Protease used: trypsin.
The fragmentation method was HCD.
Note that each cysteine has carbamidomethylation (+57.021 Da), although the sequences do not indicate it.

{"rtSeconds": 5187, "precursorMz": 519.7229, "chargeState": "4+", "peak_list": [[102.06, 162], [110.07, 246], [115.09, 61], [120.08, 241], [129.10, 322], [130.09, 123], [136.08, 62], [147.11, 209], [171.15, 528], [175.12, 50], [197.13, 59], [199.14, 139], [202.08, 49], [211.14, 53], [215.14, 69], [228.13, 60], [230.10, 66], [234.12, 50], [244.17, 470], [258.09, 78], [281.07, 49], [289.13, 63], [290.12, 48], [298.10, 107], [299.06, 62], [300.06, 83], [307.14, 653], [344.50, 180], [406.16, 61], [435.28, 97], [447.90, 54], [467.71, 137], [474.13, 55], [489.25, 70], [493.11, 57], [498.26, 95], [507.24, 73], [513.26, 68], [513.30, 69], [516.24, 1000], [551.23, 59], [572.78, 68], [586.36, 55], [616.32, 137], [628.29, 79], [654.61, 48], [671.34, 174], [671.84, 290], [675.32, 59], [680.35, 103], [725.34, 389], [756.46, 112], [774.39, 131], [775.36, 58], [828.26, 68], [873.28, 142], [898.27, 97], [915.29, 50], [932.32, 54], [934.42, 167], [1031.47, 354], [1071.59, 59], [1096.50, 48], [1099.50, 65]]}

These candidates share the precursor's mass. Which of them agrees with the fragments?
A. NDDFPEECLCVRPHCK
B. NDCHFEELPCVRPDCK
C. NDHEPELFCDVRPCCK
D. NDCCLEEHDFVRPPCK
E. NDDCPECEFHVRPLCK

B fits best. How many b and y ions does each candidate match? 3 for A, 13 for B, 5 for C, 3 for D and 3 for E.

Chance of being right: 99%
Annotated peaks: 102.06 E immonium | 110.07 H immonium | 120.08 F immonium | 129.10 y1-18 | 130.09 y1-17 | 147.11 y1 | 202.08 a2 | 211.14 int. LP | 230.10 int. PC-28 | 258.09 int. PC | 289.13 y2-18 | 290.12 y2-17 | 298.10 int. CH | 307.14 y2 | 344.50 y8^3 | 406.16 int. FEE | 467.71 y7^2 | 507.24 y8-18^2 | 513.26 int. PCVR | 516.24 y8^2 | 572.78 y9^2 | 654.61 y15^3 | 675.32 y5 | 725.34 int. PCVRPD | 774.39 y6 | 775.36 y12^2 | 915.29 b7-17 | 932.32 b7 | 934.42 y7 | 1031.47 y8